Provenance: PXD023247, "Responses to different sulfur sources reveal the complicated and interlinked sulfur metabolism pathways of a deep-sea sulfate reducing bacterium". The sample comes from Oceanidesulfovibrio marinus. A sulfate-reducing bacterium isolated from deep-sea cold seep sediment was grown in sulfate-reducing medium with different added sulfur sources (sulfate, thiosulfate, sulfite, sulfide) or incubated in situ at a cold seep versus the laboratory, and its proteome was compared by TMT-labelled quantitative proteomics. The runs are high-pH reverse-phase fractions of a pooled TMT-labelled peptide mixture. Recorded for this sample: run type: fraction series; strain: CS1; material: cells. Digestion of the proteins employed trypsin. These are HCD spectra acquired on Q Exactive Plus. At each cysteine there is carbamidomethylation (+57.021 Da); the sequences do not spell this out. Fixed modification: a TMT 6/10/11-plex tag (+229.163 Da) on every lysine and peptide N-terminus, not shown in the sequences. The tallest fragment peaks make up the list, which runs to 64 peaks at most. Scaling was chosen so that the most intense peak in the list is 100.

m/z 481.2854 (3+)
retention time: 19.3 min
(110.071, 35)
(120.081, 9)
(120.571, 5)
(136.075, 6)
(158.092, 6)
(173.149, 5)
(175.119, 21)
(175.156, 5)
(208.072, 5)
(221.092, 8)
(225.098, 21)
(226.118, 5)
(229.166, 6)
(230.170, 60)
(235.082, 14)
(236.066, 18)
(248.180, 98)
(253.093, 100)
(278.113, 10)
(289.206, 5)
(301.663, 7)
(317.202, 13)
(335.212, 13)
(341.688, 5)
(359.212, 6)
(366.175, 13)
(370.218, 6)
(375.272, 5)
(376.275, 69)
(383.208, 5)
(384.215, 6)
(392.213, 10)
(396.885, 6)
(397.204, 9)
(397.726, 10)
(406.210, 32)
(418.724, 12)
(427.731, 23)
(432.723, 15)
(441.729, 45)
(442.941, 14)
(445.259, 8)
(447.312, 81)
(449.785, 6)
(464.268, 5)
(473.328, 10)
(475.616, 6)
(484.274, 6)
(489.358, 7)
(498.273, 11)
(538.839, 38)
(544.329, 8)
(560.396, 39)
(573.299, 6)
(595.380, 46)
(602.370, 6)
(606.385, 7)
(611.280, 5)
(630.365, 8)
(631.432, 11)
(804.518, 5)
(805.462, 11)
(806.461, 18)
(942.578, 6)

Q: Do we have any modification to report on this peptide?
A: No modification to report.

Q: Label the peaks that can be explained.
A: y1 +K (376.275); y2 +A (447.312); y3 +L (560.396); y4 +A (631.432); b4^2 (341.688); b5^2 +E (406.210); b6^2 +A (441.729); b7^2 +L (498.273); y7-H2O (942.578); b5-H2O^2 (397.204); b6-H2O^2 (432.723); a1 (317.202); imm. H (110.071); intact tag (230.170)

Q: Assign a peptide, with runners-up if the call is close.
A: DHLSEALAK
Estimated confidence: 0.95
Lower-ranked matches: nothing close

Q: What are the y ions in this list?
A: y1, y2, y3 and y4.